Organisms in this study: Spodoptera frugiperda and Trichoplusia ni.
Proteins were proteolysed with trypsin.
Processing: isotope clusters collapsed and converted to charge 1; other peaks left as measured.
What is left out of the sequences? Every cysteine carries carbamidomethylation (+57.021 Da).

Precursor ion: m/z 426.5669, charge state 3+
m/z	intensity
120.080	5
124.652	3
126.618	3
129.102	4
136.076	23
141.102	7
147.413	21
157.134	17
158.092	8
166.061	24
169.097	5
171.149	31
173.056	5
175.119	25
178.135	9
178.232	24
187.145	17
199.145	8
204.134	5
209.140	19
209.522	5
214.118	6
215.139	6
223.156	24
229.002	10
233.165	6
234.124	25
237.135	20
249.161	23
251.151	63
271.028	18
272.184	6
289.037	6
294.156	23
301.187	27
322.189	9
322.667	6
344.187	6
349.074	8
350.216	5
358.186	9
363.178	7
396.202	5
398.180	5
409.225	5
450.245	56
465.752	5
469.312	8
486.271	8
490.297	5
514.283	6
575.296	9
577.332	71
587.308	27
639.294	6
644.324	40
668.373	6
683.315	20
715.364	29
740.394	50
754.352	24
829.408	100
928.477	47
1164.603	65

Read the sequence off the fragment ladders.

Precursor at m/z 426.5669 and 3+, hence neutral mass 1276.679 Da.

y fragments, read from the C-terminus, starting with one water and one proton (19.018):
y1 175.119: +156.101 = R
y2 322.189: +147.070 = F
y3 450.245: +128.056 = Q
y4 587.308: +137.063 = H
y5 644.324: +57.016 = G
y6 715.364: +71.040 = A
y7 829.408: +114.044 = N
y8 928.477: +99.069 = V
y10 1164.603: +236.126 = a gap (could be H + V, in either order)
Going from the last y ion to the whole peptide (MH+): 113.08 = L/I

Here is the b series, read from the N-terminus and starting from a proton (1.007):
b2 251.151: +250.144 = a gap (could be H + L/I, in either order)
b3 350.216: +99.065 = V

From b 251.151, y 1164.603 and the neutral mass: 137.06 = H

This spectrum was matched to LHVVNAGHQFR, which has a computed mass of 1276.679 Da. The ladders do not distinguish L from I.

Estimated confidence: 99%
Annotated peaks:
m/z 175.119: y1
m/z 322.189: y2
m/z 450.245: y3
m/z 587.308: y4
m/z 294.156: y4(2+)
m/z 644.324: y5
m/z 322.667: y5(2+)
m/z 715.364: y6
m/z 358.186: y6(2+)
m/z 829.408: y7
m/z 928.477: y8
m/z 1164.603: y10
m/z 251.151: b2
m/z 350.216: b3
m/z 158.092: y1-NH3
m/z 223.156: a2
m/z 171.149: int. VV-CO
m/z 199.145: int. VV
m/z 209.140: int. HV-CO
m/z 214.118: int. VN
m/z 237.135: int. HV
m/z 120.080: imm. F